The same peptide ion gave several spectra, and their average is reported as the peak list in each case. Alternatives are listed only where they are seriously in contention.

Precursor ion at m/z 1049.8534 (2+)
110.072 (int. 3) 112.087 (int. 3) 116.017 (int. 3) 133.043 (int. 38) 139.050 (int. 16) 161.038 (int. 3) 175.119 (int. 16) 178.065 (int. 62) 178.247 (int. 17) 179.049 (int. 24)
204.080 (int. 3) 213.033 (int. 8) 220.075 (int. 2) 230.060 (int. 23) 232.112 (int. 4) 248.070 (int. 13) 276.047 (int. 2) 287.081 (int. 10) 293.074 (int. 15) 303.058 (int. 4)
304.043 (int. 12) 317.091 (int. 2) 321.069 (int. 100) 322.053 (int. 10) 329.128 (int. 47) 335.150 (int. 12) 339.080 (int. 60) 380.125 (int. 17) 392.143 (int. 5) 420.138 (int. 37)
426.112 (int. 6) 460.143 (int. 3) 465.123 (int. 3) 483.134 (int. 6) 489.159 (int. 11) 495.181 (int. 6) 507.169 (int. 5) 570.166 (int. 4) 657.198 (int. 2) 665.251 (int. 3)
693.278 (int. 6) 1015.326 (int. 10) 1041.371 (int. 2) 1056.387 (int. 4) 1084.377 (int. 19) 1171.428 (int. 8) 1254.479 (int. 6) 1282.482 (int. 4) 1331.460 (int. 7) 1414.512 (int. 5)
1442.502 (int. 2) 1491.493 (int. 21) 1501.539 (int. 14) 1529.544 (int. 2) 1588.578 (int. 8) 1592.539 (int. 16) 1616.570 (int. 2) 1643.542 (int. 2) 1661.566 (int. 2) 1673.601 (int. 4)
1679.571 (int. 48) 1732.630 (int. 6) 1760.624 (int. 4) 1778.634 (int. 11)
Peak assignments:
112.087 imm R-NH3
133.043 a1
161.038 y1-H2O
179.049 y1
220.075 int. C(+57.02)S-CO
230.060 int. C(+57.02)S-H2O
248.070 int. C(+57.02)S
293.074 a2
303.058 b2-H2O
321.069 b2
339.080 y2
392.143 a3
420.138 b3
426.112 y3
465.123 y4-H2O
483.134 y4
489.159 b4-H2O
507.169 b4
570.166 y5
657.198 y6
1015.326 y9
1056.387 a8
1084.377 b8
1171.428 y10
1254.479 a10
1282.482 b10
1331.460 y11
1414.512 a11
1442.502 b11
1491.493 y12
1501.539 a12
1529.544 b12
1588.578 a13
1592.539 y13
1616.570 b13
1661.566 y14-H2O
1673.601 b14
1679.571 y14
1732.630 a15
1760.624 b15
1778.634 y15
Call: C(+57.02)C(+57.02)VSTC(+57.02)C(+57.02)RPTC(+57.02)SSGSC(+57.02)C(+57.02), 0.99
Modifications: carbamidomethylation on C1, carbamidomethylation on C2, carbamidomethylation on C6, carbamidomethylation on C7, carbamidomethylation on C11, carbamidomethylation on C16 and carbamidomethylation on C17
Chemical formula: C73H123N27O31S7
Calculated mass: 2097.6923 Da
Intensity explained: 68%
Taxon: Homo sapiens
Residues whose order the peaks leave open: P9-T10

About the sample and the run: The sample analysed here came from Homo sapiens. Fragmentation type: HCD.